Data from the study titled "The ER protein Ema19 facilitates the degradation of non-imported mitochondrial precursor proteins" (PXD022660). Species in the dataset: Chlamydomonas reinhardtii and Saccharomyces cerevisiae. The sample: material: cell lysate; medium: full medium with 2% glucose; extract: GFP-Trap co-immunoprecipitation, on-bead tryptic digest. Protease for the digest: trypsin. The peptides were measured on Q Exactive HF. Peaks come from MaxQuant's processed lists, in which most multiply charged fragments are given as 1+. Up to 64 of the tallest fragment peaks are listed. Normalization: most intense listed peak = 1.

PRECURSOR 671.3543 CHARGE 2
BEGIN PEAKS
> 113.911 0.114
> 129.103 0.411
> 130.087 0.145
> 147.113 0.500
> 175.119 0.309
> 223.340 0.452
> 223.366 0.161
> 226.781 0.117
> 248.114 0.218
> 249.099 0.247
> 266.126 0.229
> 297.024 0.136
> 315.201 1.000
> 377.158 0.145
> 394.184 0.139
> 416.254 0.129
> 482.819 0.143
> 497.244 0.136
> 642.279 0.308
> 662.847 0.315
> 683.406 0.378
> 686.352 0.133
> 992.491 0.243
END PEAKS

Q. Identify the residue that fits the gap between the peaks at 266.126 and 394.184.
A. It works out to 128.058, which fits glutamine (Q) (residue mass 128.059).

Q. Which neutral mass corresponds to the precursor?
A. Neutral mass: 1340.694 Da; formula: (m/z − 1.00728) × 2.

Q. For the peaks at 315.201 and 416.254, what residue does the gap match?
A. Measured gap 101.053 versus residue mass 101.048: a match to threonine (T).

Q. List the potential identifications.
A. QHQHQPVATPAK - 0.99

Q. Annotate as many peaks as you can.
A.
  147.11 y1
  315.20 y3
  416.25 y4
  683.41 y7
  266.13 b2
  394.18 b3
  129.10 y1-18
  130.09 y1-17
  248.11 b2-18
  249.10 b2-17
  377.16 b3-17
  642.28 b5-17
  662.85 precursor-17^2

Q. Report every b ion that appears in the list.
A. b2 and b3.

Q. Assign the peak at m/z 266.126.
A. Identity of m/z 266.126: b2 - the first 2 residues (QH), charge 1+.

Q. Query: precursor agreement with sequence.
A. The calculated m/z equals 671.3547; accordingly, the error equals -0.7 ppm.